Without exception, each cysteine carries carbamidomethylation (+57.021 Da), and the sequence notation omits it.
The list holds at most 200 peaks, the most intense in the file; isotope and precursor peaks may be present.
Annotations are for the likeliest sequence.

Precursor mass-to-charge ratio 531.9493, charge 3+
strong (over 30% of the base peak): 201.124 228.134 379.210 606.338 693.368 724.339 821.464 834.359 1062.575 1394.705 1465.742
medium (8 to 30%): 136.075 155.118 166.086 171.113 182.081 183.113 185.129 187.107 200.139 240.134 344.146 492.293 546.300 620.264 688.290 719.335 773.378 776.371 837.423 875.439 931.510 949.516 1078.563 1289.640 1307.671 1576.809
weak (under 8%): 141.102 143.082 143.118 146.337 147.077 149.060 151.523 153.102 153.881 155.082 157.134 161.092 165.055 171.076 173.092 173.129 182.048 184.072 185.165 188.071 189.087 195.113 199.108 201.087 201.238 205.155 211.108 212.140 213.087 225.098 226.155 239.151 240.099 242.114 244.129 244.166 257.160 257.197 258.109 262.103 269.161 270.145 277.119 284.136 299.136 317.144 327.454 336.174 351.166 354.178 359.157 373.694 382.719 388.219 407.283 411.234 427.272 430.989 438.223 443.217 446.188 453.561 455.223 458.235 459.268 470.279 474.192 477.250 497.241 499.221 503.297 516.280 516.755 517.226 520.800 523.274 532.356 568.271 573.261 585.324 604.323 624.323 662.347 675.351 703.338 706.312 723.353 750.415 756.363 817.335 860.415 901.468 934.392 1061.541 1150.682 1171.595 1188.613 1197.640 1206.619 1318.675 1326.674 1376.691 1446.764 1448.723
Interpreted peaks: [(693.37, "y6"), (1465.74, "y13"), (606.34, "y5"), (821.46, "y7"), (1394.71, "y12"), (379.21, "y3"), (949.52, "y8"), (1078.56, "y9"), (492.29, "y4"), (166.09, "y1"), (1307.67, "y11"), (183.11, "b2-NH3"), (200.14, "b2"), (931.51, "y8-H2O"), (773.38, "b7"), (270.15, "b3-NH3"), (1188.61, "y10-H2O"), (1448.72, "y13-NH3"), (1206.62, "y10"), (1061.54, "y9-NH3"), (446.19, "STQE internal"), (299.14, "STQ-H2O internal"), (516.28, "b5"), (458.24, "QKSN internal"), (317.14, "STQ internal"), (411.23, "y7 2+"), (359.16, "TQE internal"), (675.35, "y6-H2O"), (1376.69, "y12-H2O"), (388.22, "b4"), (901.47, "b8"), (269.16, "b3-H2O")]
Match: KASTQEQKSNIGRF (0.99)
Molecular formula: C67H112N22O23; Theoretical neutral mass: 1592.8271 Da; Error: -0.6 ppm; Intensity explained: 35%; Bonds covered: 12 of 13; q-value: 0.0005; Species: Caenorhabditis elegans; Order not fixed by the main ion series: G12-R13

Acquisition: Biological source: Caenorhabditis elegans. Conditions of this sample: strain: syp-4::ha(ie29); gfp::cosa-1(meIs8); genotype: HA-tagged SYP-4, GFP-tagged COSA-1; material: meiotic nuclei from germline; time: young adult (48 hours after L1); medium: peptone-enriched nematode growth medium with E. coli OP50; treatment: bait: anti-HA antibody (SYP-4::HA); extract: anti-HA immunoprecipitation, in-gel digestion. Enzymatic digestion was performed using chymotrypsin.